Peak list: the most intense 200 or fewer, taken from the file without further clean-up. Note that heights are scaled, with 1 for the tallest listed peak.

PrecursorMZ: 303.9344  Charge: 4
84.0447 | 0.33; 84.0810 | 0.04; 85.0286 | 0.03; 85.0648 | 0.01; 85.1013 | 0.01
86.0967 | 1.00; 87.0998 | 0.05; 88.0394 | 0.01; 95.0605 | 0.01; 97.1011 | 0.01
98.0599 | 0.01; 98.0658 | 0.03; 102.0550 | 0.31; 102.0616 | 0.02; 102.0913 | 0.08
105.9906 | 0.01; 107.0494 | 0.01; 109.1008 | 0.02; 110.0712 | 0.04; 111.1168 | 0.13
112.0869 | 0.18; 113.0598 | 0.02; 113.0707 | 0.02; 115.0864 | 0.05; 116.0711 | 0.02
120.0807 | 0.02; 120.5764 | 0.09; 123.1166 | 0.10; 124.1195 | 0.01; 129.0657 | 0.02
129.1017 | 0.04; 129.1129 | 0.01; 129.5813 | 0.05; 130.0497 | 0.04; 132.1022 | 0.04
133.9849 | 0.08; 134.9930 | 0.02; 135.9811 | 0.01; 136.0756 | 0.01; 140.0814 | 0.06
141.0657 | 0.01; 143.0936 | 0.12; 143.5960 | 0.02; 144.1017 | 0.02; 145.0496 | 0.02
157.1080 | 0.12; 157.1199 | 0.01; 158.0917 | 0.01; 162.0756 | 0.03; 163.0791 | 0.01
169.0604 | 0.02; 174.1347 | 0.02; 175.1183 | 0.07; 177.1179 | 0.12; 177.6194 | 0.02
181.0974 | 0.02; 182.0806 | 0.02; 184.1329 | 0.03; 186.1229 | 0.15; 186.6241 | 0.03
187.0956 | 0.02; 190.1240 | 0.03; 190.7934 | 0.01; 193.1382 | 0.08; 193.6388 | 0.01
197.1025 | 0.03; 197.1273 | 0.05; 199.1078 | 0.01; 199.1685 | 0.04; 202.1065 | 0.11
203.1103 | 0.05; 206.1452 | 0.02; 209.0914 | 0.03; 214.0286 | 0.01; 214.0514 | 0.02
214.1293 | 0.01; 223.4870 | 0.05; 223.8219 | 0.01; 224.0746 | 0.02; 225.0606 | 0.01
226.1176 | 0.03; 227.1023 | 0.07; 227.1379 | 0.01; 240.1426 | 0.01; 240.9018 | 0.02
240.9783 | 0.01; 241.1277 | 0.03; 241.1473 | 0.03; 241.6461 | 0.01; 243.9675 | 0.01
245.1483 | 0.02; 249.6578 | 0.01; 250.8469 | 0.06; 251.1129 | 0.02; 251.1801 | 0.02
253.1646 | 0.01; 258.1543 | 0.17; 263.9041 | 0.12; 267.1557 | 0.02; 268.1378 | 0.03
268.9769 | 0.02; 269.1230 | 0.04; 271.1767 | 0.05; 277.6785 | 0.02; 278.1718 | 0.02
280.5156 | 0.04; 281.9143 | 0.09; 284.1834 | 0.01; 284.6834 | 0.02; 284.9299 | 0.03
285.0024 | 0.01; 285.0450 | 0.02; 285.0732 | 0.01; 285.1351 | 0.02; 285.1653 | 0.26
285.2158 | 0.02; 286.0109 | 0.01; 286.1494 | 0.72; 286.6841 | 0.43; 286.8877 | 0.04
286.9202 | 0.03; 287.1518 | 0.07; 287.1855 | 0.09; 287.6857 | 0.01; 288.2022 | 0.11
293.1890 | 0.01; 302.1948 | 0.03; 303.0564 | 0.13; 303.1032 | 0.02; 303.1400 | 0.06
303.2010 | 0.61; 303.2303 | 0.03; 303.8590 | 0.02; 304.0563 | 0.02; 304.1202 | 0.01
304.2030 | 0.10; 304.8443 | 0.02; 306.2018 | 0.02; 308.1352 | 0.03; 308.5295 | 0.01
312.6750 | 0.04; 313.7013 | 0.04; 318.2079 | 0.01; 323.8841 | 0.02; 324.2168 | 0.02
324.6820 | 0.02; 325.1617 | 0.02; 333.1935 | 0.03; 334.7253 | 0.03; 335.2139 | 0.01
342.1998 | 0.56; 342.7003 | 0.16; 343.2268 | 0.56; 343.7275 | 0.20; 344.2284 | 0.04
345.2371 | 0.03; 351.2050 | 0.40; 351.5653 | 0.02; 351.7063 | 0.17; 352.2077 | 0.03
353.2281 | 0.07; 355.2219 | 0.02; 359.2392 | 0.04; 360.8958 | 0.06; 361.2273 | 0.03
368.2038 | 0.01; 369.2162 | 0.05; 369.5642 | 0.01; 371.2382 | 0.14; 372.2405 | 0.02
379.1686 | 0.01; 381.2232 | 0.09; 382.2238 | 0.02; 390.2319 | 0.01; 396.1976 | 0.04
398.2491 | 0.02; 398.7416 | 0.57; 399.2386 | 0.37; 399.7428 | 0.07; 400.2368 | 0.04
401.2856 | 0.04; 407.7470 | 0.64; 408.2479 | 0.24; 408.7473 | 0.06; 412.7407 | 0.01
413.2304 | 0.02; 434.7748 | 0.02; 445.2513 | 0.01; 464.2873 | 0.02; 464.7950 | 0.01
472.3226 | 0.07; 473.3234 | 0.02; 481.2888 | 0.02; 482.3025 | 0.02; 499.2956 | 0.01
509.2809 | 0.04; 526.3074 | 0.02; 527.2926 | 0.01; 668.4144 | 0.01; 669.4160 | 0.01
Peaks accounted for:
m/z 132.1022: y1
m/z 288.2022: y2
m/z 401.2856: y3
m/z 472.3226: y4
m/z 343.2268: y6++
m/z 407.7470: y7++
m/z 464.2873: y8++
m/z 286.1494: b2
m/z 271.1767: y2-NH3
m/z 306.2018: y5-NH3++
m/z 668.4144: y6-NH3
m/z 398.7416: y7-H2O++
m/z 268.1378: b2-H2O
m/z 269.1230: b2-NH3
m/z 381.2232: b3-H2O
m/z 129.1129: a1
m/z 258.1543: a2
m/z 371.2382: a3
m/z 214.1293: GR internal
m/z 285.1653: GRA internal
m/z 398.2491: GRAI internal
m/z 84.0447: imm(E-H2O)
m/z 86.0967: imm(L/I)
m/z 102.0550: imm(E)
m/z 112.0869: imm(R-NH3)
m/z 87.0998: imm(L/I) M+1
m/z 343.7275: y6++ M+1
m/z 344.2284: y6++ M+2
m/z 372.2405: a3 M+1
m/z 382.2238: b3-H2O M+1
m/z 408.2479: y7++ M+1
m/z 408.7473: y7++ M+2
m/z 473.3234: y4 M+1
Proposed sequence: REIEGRAIRL
Probability correct: 0.99
PTMs: none; Calculated mass: 1211.7099 Da; Precursor mass error: -1.1 ppm; Intensity explained: 43%; Bonds covered: 7 of 9; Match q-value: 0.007; Protein: Nucleolin (NCL, P19338); Precursor neutral mass: 1211.708 Da; Order not fixed by the main ion series: R1-E2, G5-R6

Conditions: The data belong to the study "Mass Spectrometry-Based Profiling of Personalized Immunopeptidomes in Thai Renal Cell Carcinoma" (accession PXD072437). Sample from Homo sapiens. There was no protease digestion in this experiment. The data come from Q Exactive HF.